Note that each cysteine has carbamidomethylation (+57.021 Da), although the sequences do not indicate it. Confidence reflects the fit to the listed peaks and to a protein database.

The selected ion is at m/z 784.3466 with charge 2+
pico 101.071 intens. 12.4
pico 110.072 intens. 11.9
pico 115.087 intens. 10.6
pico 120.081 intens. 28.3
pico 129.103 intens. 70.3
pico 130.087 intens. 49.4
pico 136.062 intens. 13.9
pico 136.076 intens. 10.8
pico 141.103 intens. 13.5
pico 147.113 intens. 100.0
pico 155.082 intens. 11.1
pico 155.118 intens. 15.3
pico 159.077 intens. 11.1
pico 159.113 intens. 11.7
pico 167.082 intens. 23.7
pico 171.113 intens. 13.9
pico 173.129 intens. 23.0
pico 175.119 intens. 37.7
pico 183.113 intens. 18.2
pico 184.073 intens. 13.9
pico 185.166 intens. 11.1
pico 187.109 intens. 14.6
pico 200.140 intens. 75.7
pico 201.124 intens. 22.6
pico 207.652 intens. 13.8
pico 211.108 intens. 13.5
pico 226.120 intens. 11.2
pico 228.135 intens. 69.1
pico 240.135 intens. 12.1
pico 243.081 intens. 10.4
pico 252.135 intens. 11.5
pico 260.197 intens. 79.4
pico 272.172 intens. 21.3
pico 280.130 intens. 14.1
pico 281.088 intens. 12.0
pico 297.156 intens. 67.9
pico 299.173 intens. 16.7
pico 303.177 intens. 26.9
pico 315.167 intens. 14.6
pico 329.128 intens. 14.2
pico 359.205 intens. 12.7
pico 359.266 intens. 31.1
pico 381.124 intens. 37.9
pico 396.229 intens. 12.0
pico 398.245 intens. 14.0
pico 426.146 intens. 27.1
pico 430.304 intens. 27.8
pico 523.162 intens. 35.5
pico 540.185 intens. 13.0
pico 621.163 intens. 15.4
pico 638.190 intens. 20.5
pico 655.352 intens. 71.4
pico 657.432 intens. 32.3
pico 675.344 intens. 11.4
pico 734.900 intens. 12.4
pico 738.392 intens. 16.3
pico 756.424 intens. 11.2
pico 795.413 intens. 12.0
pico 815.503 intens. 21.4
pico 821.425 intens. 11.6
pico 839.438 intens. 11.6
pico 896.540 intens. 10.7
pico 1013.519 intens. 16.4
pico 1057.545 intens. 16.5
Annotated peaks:
147.113,y1
260.197,y2
129.103,y1-H2O
228.135,internal GGL
130.087,y1-NH3
657.432,y7
359.266,y3
430.304,y4
426.146,b4-H3PO4
815.503,y9
299.173,internal GGLA
540.185,b5-H3PO4
101.071,immonium Q
243.081,b2
Call: (pyro)-QMS(ph)NNDGTGGLAVIK
Confidence in the match: 98%
Elemental formula: C61H103N18O26PS; Calculated monoisotopic mass: 1566.6749 Da; Mass error: +2.4 ppm; Cleavages seen: 7 of 14; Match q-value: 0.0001; From protein: non-specific serine/threonine protein kinase (vel, Q7RYQ4); Protein's organism: Neurospora crassa; Neutral mass: 1566.679 Da

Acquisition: Species: Neurospora crassa. The protease here was trypsin. Note that the instrument was Q Exactive.